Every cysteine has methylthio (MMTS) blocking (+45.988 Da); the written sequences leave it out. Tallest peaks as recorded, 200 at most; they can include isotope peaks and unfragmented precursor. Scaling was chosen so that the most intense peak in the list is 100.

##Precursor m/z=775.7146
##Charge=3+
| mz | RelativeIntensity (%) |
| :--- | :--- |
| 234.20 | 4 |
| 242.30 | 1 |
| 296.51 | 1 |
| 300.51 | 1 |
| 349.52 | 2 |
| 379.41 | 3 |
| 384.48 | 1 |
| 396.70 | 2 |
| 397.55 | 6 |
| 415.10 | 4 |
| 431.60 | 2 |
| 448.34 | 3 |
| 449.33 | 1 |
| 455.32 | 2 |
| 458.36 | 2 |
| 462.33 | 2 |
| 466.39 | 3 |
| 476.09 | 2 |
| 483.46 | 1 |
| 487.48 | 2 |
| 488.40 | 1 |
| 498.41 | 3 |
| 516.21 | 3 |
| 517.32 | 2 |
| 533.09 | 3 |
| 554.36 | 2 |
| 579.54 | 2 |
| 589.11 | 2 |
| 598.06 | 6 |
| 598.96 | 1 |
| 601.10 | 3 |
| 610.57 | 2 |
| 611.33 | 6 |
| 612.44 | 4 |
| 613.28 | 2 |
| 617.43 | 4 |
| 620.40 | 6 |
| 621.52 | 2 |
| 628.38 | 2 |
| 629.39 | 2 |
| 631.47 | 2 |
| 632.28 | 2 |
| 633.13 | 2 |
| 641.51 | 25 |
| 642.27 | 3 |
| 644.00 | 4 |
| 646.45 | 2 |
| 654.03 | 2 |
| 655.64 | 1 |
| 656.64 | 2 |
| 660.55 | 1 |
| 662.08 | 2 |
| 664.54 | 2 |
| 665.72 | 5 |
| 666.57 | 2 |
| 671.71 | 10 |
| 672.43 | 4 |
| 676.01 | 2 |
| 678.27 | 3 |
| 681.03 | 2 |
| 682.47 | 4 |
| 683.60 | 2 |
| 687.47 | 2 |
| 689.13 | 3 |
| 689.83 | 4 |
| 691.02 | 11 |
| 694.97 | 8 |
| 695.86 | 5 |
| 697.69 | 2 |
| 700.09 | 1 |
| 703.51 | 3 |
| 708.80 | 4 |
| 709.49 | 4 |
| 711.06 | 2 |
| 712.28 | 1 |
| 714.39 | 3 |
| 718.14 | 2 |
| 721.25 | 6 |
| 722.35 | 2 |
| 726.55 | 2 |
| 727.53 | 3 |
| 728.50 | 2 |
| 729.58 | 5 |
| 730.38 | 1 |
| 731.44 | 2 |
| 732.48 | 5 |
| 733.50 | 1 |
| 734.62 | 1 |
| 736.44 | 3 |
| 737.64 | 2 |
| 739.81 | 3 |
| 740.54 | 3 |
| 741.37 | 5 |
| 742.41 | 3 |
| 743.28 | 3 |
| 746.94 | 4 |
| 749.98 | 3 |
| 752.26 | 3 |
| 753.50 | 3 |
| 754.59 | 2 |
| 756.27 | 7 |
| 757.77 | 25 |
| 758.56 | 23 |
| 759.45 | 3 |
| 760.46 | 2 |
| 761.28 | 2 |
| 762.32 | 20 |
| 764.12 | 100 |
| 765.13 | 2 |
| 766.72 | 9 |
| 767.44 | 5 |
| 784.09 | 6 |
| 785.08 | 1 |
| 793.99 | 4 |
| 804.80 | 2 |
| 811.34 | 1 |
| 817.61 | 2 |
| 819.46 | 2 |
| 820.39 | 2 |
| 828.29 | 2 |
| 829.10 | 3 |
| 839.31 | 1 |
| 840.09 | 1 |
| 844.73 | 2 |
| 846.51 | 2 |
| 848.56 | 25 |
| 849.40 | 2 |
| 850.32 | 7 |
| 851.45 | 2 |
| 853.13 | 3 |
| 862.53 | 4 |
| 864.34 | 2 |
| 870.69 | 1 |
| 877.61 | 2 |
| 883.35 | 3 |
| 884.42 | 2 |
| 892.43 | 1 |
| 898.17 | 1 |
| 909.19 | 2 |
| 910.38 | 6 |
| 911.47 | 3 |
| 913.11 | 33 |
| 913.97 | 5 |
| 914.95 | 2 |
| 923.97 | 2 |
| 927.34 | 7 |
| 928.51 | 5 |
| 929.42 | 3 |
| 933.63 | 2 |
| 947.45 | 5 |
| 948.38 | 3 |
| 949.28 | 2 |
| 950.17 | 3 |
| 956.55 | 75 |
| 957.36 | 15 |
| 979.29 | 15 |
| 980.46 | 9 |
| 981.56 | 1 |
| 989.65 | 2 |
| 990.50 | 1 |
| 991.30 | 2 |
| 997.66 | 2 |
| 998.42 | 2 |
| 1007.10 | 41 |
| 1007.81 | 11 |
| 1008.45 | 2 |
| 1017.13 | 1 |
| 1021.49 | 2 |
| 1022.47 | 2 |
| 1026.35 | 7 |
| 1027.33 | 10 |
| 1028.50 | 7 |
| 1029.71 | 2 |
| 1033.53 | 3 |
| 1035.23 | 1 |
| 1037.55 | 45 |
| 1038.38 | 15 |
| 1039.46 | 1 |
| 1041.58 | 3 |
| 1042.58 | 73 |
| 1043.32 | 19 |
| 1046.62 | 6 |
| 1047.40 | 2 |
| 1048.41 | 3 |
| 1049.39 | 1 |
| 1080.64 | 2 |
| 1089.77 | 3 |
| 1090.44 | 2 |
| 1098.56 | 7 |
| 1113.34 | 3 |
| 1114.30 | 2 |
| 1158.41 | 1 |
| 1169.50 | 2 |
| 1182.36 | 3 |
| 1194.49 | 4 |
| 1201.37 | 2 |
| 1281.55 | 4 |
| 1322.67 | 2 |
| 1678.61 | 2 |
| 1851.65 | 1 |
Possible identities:
1. QLATSEESVVSSKEETSAIDSK, probability 0.99
Mods: none | Monoisotopic mass: 2324.1231 Da | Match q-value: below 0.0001 | Protein match: Calponin-homology (CH) domain-containing protein (BEMITA_LOCUS11380, A0A9P0CGX5) | Protein positions: 9181-9202 | Protein's organism: Bemisia tabaci | Observed mass: 2324.122 Da
Matched peaks: 234.20 y2, 620.40 y6, 621.52 y6 13C, 641.51 y12^2, 671.71 y19^3, 691.02 y13^2, 721.25 y7, 722.35 y7 13C, 740.54 y14^2, 741.37 b7-H2O, 784.09 y15^2, 846.51 b8, 848.56 y16^2, 850.32 y8, 851.45 y8 13C, 913.11 y17^2, 956.55 y18^2, 979.29 y9, 980.46 y9 13C, 1007.10 y19^2, 1027.33 b10-NH3, 1028.50 b10-NH3 13C, 1037.55 b20-H2O^2, 1042.58 y20^2, 1046.62 b20^2, 1194.49 y11, 1281.55 y12

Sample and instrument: Sample origin: Bemisia tabaci. Experimental condition: material: whole adult insects; medium: cotton seedlings. The protein sample was treated with trypsin for digestion. MS/MS acquired on LTQ Orbitrap Velos. Low-resolution MS/MS; allow 0.5 m/z on fragment masses.